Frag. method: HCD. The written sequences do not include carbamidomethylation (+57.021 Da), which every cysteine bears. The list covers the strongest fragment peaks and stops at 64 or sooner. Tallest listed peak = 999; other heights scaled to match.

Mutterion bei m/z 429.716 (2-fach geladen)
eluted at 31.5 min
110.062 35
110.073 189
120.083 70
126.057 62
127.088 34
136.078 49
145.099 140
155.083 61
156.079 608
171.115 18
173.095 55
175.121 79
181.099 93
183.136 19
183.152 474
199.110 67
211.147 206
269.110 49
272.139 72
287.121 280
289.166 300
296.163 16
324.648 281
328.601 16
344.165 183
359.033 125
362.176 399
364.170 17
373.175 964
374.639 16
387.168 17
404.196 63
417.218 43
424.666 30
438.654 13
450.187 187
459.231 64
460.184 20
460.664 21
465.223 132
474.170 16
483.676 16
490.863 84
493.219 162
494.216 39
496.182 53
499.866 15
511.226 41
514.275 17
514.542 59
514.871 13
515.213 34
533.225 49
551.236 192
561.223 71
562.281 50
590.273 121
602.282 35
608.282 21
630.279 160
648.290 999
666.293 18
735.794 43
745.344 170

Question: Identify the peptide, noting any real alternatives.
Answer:
#1 LPPTYMH (confidence 99%)

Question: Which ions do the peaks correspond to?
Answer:
- 648.29: y5
- 373.18: y6++
- 156.08: y1
- 183.15: a2
- 362.18: int PTY
- 324.65: y5++
- 287.12: y2
- 211.15: b2
- 551.24: y4
- 110.07: Imm-H
- 450.19: y3
- 344.17: int PTY-H2O
- 745.34: y6
- 493.22: int PTYM
- 630.28: y5-H2O
- 590.27: int PPTYM
- 181.10: int PT-H2O
- 199.11: int PT
- 459.23: int PPTY
- 136.08: Imm-Y
- 533.23: y4-H2O
- 269.11: y2-H2O
- 171.12: int PT-CO
- 364.17: y6-H2O++
- 296.16: int PPT